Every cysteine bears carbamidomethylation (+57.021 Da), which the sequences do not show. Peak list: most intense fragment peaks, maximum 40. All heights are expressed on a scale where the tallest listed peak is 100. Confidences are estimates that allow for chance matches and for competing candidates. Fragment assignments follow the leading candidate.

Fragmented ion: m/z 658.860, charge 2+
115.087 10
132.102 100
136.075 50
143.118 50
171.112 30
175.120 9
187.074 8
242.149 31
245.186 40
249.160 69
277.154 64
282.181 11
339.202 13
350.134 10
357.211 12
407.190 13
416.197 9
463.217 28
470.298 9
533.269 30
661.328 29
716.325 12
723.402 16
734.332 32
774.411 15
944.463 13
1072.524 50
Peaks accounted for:
132.102 y1 +I
245.186 y2 +L
277.154 b2 +LY
463.217 b4 +AD
734.332 b7 +PSS
944.463 b9 +PL
1072.524 b11 +AG
716.325 b7-H2O
249.160 a2
143.118 internal-GL-CO
171.112 internal-GL
242.149 internal-LAG
282.181 internal-PLA
339.202 internal-PLAG
350.134 internal-YAD
136.075 immonium Y
Top candidate: LYADPSSPLAGLI
Chance of being right: 0.99
Runners-up: none
Molecular formula: C61H97N13O19
Matched intensity: 79%
Protein match: Thiazole synthase (thiG, B8GWN0)
Residues: 257-269
Protein's organism: Caulobacter vibrioides
Neutral mass: 1315.705 Da
Residues whose order the peaks leave open: L1-Y2, A3-D4, P5-S7, P8-L9, A10-G11

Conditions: The specimen is from Caulobacter vibrioides. The sample: strain: NA1000 derivative; material: cells; extract: anti-FLAG co-immunoprecipitation after formaldehyde crosslinking. The protease here was trypsin. Data were collected with HCD fragmentation on Q Exactive Plus.